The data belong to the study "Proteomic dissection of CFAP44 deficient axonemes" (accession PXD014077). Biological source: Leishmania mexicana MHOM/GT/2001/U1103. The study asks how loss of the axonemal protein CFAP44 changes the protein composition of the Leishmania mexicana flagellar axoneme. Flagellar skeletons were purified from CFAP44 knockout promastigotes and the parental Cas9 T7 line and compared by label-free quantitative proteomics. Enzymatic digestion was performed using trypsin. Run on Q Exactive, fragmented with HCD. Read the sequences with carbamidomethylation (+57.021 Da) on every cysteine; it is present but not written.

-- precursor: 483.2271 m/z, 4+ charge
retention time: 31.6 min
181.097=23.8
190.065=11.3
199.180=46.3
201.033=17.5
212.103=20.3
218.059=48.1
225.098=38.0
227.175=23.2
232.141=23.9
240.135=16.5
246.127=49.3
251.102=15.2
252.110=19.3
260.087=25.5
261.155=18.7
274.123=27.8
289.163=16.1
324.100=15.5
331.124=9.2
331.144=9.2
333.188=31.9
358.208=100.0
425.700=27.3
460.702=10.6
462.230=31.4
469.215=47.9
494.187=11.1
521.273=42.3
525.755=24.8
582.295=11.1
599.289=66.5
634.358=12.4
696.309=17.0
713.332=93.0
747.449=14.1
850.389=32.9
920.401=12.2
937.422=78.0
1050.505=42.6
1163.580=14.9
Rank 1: ASGDYCIIISHNHETGR
Posterior probability: 99%
PTMs: only the fixed ones
Molecular formula: C80H124N26O28S
Mass error: -0.3 ppm
Share of listed intensity explained: 69%
Cleavages seen: 11 of 16
Source protein: Putative 60S ribosomal protein L2 (LMXM_31_3900, E9B3G8)
Residues: 129-145
Protein's organism: Leishmania mexicana
Observed mass: 1928.879 Da
Order not fixed by the main ion series: A1-D4, C6-I7, G16-R17
Assignments:
int(II-CO) 199.18
int(SH) 225.10
int(II) 227.18
y2 232.14
int(CI-CO) 246.13
int(HN) 252.11
int(SGD) 260.09
int(CI) 274.12
int(YC) 324.10
b4 331.12
y3 333.19
y7++ 425.70
y8-NH3++ 460.70
y4 462.23
y8++ 469.22
b5 494.19
y9++ 525.76
y10++ 582.30
y5 599.29
y6-NH3 696.31
y6 713.33
y7 850.39
y8-NH3 920.40
y8 937.42
y9 1050.51
y10 1163.58
Likely interfering peptide: GCLIYPNK (2+, m/z 482.75): b2 218.06, y2 261.16, b3 331.14, y3 358.21, y4 521.27, y5 634.36